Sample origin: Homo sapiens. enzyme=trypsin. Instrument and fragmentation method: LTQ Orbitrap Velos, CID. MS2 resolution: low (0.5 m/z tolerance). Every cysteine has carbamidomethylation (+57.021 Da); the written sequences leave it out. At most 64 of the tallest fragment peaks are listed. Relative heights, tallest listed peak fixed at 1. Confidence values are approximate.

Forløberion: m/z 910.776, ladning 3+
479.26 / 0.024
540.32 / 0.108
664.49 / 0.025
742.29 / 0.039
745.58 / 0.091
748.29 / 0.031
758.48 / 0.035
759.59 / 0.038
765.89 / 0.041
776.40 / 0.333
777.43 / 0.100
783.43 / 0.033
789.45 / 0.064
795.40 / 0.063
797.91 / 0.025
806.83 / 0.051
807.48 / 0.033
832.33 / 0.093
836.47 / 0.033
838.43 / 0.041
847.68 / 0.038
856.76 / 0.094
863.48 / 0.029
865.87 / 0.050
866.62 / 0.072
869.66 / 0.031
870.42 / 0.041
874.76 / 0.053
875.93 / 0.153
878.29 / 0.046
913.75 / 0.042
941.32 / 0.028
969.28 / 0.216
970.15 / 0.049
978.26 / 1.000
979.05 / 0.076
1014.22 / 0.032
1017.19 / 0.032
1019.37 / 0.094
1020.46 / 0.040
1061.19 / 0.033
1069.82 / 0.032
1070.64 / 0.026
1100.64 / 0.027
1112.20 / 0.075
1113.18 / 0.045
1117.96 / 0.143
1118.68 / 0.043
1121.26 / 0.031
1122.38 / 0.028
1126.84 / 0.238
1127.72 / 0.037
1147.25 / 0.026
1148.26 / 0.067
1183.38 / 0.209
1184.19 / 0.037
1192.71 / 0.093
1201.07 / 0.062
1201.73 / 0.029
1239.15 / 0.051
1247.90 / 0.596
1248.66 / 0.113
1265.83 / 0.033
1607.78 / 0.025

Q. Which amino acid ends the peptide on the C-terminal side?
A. Serine, S.

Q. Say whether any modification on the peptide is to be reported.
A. The answer is no.

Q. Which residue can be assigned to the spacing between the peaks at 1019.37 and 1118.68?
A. Gap 99.31: valine (V), residue mass 99.07.

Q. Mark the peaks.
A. 479.26 -> y4, 540.32 -> b5, 664.49 -> b13++, 758.48 -> y7-H2O, 776.40 -> y7, 777.43 -> y7 iso1, 856.76 -> b16++, 913.75 -> b17++, 978.26 -> b18++, 1017.19 -> y18++, 1019.37 -> y9, 1020.46 -> y9 iso1, 1117.96 -> b21-H2O++ or b21-NH3++, 1118.68 -> y10, 1126.84 -> b21++, 1183.38 -> b22++, 1201.07 -> y22++, 1247.90 -> b23++, 1265.83 -> y23++

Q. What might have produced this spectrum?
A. VTEPISAESGEQVERVNEPSILEMS
Match confidence: high
Also possible: nothing close

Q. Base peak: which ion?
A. Ion b18++ is the peak at m/z 978.26: the first 18 residues (VTEPISAESGEQVERVNE), charge 2+.

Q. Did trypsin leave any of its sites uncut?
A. Missed after R15; count 1.

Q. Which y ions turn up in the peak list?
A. y4, y7, y9, y10, y18, y22 and y23.